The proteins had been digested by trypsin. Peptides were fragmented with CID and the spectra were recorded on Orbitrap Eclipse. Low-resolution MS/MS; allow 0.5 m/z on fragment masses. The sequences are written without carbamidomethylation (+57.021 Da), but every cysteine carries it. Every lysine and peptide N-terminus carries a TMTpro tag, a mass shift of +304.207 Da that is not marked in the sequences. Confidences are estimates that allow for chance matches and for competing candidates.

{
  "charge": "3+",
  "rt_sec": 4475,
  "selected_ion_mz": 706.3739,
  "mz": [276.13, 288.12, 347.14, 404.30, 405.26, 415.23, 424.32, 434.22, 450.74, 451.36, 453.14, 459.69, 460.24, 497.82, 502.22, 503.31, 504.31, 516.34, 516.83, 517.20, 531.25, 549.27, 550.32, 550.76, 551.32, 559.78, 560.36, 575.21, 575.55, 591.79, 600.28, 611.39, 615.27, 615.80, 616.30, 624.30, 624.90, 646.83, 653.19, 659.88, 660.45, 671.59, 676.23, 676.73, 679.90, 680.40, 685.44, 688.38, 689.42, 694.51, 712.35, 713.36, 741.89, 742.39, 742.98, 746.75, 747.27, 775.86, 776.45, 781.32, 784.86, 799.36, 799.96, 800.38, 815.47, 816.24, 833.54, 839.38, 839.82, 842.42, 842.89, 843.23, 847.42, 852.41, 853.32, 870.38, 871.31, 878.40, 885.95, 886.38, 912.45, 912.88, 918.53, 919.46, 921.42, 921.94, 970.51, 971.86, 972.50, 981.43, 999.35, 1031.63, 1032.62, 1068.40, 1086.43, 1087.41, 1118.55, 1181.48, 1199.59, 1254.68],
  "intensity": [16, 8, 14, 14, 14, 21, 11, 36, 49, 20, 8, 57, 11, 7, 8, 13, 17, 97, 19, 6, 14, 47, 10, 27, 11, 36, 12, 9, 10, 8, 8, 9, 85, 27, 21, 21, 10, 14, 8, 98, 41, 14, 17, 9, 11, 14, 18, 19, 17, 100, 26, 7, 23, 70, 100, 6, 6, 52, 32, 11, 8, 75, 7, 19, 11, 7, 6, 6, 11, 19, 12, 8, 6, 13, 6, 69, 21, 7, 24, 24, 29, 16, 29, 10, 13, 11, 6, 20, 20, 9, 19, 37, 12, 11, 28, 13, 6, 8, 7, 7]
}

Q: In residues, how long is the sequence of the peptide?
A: Residue count: 17.

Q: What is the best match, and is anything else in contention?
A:
1) LLTNTALSEASYDSATR	confident

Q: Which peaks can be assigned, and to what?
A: {"276.13": "y2", "347.14": "y3", "434.22": "y4", "503.31": "a2", "516.34": "b7(2+)", "531.25": "y5-H2O or b2", "549.27": "y5", "550.32": "y5 M+1", "559.78": "b8(2+)", "600.28": "y11(2+)", "615.27": "b9-H2O(2+)", "624.30": "b9(2+)", "659.88": "b10(2+)", "694.51": "b11-H2O(2+)", "712.35": "y6", "713.36": "y6 M+1", "775.86": "b12-H2O(2+)", "781.32": "y7-H2O", "784.86": "b12(2+) or y15-H2O(2+)", "799.36": "y7", "833.54": "b13-H2O(2+)", "842.42": "b13(2+)", "847.42": "b5", "870.38": "y8", "871.31": "y8 M+1", "885.95": "b14(2+)", "918.53": "b6", "919.46": "b6 M+1", "921.42": "b15(2+)", "999.35": "y9", "1031.63": "b7", "1032.62": "b7 M+1", "1086.43": "y10", "1087.41": "y10 M+1", "1118.55": "b8", "1181.48": "y11-H2O", "1199.59": "y11"}

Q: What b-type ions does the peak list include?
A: b5, b6, b7, b8, b9, b10, b13, b14 and b15.

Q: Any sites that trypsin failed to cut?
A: Count: 0.

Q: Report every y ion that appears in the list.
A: y2, y3, y4, y5, y6, y7, y8, y9, y10 and y11.